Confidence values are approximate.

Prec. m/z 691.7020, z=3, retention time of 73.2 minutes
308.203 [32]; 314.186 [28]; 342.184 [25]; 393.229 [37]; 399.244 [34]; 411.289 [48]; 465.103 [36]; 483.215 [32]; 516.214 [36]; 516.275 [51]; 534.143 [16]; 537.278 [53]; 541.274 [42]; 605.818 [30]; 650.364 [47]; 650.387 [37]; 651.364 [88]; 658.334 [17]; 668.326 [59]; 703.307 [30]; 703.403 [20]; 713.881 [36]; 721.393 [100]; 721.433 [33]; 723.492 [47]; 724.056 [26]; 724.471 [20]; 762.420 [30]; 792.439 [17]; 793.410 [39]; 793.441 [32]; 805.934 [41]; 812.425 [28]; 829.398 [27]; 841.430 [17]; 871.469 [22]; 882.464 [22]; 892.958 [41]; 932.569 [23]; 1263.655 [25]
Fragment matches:
| m/z | ion |
|---|---|
| 393.229 | y3 |
| 537.278 | y5 |
| 650.364 | y6 |
| 721.393 | y7 |
| 792.439 | y8 |
| 650.387 | b7 |
| 721.433 | b8 |
| 516.275 | y10-H2O++ |
| 668.326 | y13-NH3++ |
| 892.958 | y18-NH3++ |
| 703.403 | b8-H2O |
| 1263.655 | b13-H2O |
Likeliest peptide: AISPPLAAMTAQEAALSGAFR (0.90)
Elemental formula: C91H149N25O28S; Precursor error: +5.6 ppm; Share of listed intensity explained: 37%; Cleavages seen: 7 of 20; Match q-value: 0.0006; Precursor neutral mass: 2072.084 Da; Residues the ladder does not order: A1-A7, M9-E13, S17-G18, A19-R21

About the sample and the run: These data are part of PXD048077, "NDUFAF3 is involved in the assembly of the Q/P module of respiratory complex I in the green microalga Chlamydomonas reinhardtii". Organism of origin: Chlamydomonas reinhardtii. Recorded for this sample: material: purified mitochondria; extract: immunoprecipitation eluate. The peptides result from digestion with trypsin. What were the spectra measured on? Q Exactive.